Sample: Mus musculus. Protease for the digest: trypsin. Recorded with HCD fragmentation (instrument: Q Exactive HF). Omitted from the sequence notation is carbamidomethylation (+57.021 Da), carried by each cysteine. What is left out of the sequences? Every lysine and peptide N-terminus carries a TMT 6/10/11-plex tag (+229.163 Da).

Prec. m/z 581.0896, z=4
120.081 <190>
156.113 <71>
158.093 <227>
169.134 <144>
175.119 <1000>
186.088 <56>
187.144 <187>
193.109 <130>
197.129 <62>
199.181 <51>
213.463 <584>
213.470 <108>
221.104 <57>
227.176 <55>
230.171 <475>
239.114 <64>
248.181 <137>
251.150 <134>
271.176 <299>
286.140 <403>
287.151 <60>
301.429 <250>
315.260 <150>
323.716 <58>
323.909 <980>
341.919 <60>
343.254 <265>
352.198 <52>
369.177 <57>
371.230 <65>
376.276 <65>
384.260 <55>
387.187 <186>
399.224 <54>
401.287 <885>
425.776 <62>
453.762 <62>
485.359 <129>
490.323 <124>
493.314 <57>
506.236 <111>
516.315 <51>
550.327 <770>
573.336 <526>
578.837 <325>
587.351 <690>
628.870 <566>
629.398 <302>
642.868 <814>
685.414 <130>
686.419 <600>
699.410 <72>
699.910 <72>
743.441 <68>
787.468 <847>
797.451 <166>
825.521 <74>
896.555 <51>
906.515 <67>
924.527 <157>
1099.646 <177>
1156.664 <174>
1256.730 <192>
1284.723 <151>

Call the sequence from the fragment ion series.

The precursor sits at m/z 581.0896 with charge 4+, so the neutral mass is 2320.329 Da.

y series, C-terminal residue first, counted from water plus a proton (19.018):
y1 175.119: +156.101 = R
y3 401.287: +226.168 = possibly L/I + L/I
y4 516.315: +115.028 = D
y5 573.336: +57.021 = G
y6 686.419: +113.083 = L/I
y7 787.468: +101.049 = T
y8 924.527: +137.059 = H
Last y ion to whole peptide (MH+): 1396.81 = a stretch that the mass alone does not identify

From the N-terminus, the b series, with one proton (1.007) as its origin:
b1 343.254: +342.247 = L/I with the terminal +229.16
b2 490.323: +147.069 = F
b(n) 1099.646: +609.323 = a stretch that the mass alone does not identify
b(n) 1156.664: +57.018 = G
b(n) 1284.723: +128.059 = Q

From b 1284.723, y 924.527 and the neutral mass: 113.09 = L/I

Result: LF<gap 609.323>GQLHTLGD<gap 226.168>R, incomplete where a mass is shown. Read L as L or I.

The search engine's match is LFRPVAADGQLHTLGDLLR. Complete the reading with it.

609.323: RPVAAD, 609.323 by calculation
226.168: LL, 226.168 by calculation
Calculated mass 2320.322 Da; observed 2320.329 Da.

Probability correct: 0.99
Fragment ions:
120.081 → immonium F
158.093 → y1-NH3
169.134 → int PV-CO
175.119 → y1
186.088 → int GQ
197.129 → int PV
199.181 → int LL-CO
221.104 → int HT-H2O
227.176 → int LL
230.171 → tag ion
239.114 → int HT
251.150 → int LH
271.176 → y2-NH3
286.140 → int LGD
315.260 → a1
323.716 → b3^2+
343.254 → b1
352.198 → int LHT
384.260 → y3-NH3
387.187 → int TLGD
399.224 → int LGDL
401.287 → y3
453.762 → y8-H2O^2+
490.323 → b2
516.315 → y4
550.327 → b8^2+
573.336 → y5
578.837 → b9^2+
629.398 → b3-NH3
642.868 → b10^2+
686.419 → y6
699.410 → b11^2+
699.910 → b11^2+ isotope
787.468 → y7
825.521 → b5-NH3
896.555 → b6-NH3
906.515 → y8-H2O
924.527 → y8
1099.646 → b8
1156.664 → b9
1256.730 → a10
1284.723 → b10